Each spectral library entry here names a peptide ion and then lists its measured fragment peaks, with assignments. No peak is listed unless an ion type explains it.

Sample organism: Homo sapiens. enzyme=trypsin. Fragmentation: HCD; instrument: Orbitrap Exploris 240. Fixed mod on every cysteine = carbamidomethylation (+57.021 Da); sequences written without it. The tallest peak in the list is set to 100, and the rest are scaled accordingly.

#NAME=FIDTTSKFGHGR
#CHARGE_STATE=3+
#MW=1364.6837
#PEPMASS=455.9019
120.081:100 imm. F,171.076:3 internal-TS-H2O,
175.119:5 y1,189.087:5 internal-TS,
199.071:3 internal-DT-H2O,216.134:9 internal-SK,
217.082:6 internal-DT,232.140:5 y2,
233.164:45 a2,261.160:6 b2,
351.194:4 y6++,369.198:4 y3,
394.710:4 y7++,426.220:20 y4,
445.236:8 y8++,495.759:9 y9++,
544.268:5 y10-H2O++,544.766:6 y10-H2O++ isotope,
553.272:22 y10++,573.288:34 y5,
609.820:4 y11++,701.382:11 y6,
788.412:13 y7,889.461:6 y8
//
Assignment confidence: 99%

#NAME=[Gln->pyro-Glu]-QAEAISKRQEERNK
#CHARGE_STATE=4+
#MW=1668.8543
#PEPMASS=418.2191
102.055:40 imm. E,129.102:42 y1-H2O,
130.086:6 y1-NH3,147.112:10 y1,
155.081:85 a2,173.092:11 internal-AE-CO,
183.076:34 b2,201.086:12 internal-AE,
312.118:13 b3,392.213:25 y9+++,
429.906:16 y10+++,453.585:24 y11+++,
480.253:14 y7++,544.298:14 y8++,
578.810:12 y9-H2O++,579.304:27 y9-NH3++,
587.816:100 y9++,635.847:6 y10-NH3++,
644.357:15 y10++
//
Assignment confidence: 99%

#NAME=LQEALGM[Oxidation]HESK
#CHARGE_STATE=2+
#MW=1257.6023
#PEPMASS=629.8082
101.071:8 imm. Q,110.072:15 imm. H,
129.102:41 y1-H2O,147.113:16 y1,
214.154:10 a2,225.123:40 b2-NH3,
234.144:21 y2,242.149:100 b2,
258.108:13 internal-QE,267.108:10 internal-HE,
329.144:14 internal-QEA,345.175:8 y3-H2O,
371.191:24 b3,425.203:8 b4-NH3,
442.228:15 b4,482.229:7 y4-H2O,
500.242:24 y4,564.260:14 y10-H2O++,
564.755:27 y10-NH3++,640.303:32 y6-CH4SO,
704.302:43 y6,753.386:26 y7-CH4SO,
817.385:31 y7,824.424:34 y8-CH4SO,
888.419:32 y8,953.463:49 y9-CH4SO,
999.447:13 y9-H2O,1017.459:53 y9
//
Assignment confidence: 99%